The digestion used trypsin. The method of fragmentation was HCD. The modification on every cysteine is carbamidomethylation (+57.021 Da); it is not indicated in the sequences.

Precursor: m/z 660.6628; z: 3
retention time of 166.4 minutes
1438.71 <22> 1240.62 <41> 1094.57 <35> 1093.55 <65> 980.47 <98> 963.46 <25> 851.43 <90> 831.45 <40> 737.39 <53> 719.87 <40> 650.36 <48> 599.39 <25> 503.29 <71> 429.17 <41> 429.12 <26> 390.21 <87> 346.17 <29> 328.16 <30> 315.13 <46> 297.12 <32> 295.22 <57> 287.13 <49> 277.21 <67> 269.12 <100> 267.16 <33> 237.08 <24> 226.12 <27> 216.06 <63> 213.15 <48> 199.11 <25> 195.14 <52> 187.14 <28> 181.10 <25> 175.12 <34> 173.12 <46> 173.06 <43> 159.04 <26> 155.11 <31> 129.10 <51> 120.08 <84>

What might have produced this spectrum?
1. (+43.01)-DGVGGLPTFLENSFIGSAR | almost certain, 99%

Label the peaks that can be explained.
- 175.12: y_1
- 390.21: y_4
- 503.29: y_5
- 650.36: y_6
- 737.39: y_7
- 851.43: y_8
- 980.47: y_9
- 1093.55: y_10
- 1240.62: y_11
- 1438.71: y_13
- 719.87: y_13++
- 159.04: b_1
- 216.06: b_2
- 315.13: b_3
- 429.17: b_5
- 297.12: b_3-H2O
- 287.13: a_3
- 181.10: int(PT-H2O)
- 199.11: int(PT)
- 328.16: int(PTF-H2O)
- 346.17: int(PTF)
- 120.08: immonium F

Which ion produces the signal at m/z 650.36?
At m/z 650.36: y_6, corresponding to the last 6 residues (FIGSAR), charge 1+.

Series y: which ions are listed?
y1, y4, y5, y6, y7, y8, y9, y10, y11 and y13.

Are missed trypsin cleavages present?
None were missed.

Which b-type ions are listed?
b1, b2, b3 and b5.